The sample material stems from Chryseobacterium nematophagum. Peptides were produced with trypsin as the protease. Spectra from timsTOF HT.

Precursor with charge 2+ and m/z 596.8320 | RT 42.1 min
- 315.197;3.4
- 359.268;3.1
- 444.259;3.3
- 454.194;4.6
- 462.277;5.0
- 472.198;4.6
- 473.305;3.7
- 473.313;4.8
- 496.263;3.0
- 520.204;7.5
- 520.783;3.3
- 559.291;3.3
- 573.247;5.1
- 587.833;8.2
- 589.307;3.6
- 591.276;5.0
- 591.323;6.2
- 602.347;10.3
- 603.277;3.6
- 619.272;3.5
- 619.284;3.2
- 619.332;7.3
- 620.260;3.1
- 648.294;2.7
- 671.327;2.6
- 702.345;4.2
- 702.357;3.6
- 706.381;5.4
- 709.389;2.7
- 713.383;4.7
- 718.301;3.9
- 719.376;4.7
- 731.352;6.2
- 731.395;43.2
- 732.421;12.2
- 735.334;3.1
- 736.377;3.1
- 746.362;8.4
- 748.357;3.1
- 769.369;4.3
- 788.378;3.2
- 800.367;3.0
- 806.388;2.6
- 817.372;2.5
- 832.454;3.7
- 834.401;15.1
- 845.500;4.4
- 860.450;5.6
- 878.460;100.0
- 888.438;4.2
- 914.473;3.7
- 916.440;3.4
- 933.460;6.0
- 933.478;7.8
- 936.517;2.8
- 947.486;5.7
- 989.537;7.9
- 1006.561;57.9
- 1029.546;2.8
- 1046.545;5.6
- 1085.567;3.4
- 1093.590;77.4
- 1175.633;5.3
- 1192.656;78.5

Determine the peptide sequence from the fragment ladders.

The precursor m/z of 596.8320 at charge 2+ translates to a neutral mass of 1191.649 Da.

Starting from water plus a proton (19.018), the y series reads from the C-terminus:
y ion 359.268: +340.250 = a gap, not read here
y ion 473.305: +114.037 = N
y ion 602.347: +129.042 = E
y ion 731.395: +129.048 = E
y ion 878.460: +147.065 = F
y ion 1006.561: +128.101 = K
y ion 1093.590: +87.029 = S
Delta (MH+ - last y): 99.07 = V

The b-ion series, read from the N-terminus, with a start of 1.007 (one proton):
b ion 315.197: +314.190 = possibly K + W (order not shown)
b ion 462.277: +147.080 = F
b ion 591.323: +129.046 = E
b ion 834.401: +243.078 = possibly D + Q, or E + N (order not shown)
b ion 933.460: +99.059 = V
b ion 1046.545: +113.085 = L/I
Step from the last b ion to MH+ less water: 128.10 = K

matched_peptide = VSKFEENVLK; calculated_mass = 1191.650 Da. The masses do not tell L from I, so that choice is not read from the ladders.

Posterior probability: 0.99
Peak annotations:
- y7, 878.460
- precursor, 1192.656
- y9, 1093.590
- y8, 1006.561
- y6, 731.395
- b7, 834.401
- y5, 602.347
- precursor-H2O 2+, 587.833
- y8-NH3, 989.537
- int FEEN, 520.204
- b5, 591.323
- b8, 933.460
- y7-H2O, 860.450
- b9, 1046.545
- b4, 462.277
- y6-H2O, 713.383
- b6-H2O, 702.345
- y4, 473.305
- b8-NH3, 916.440
- b3, 315.197
- b4-H2O, 444.259
- y3, 359.268
- b7-NH3, 817.372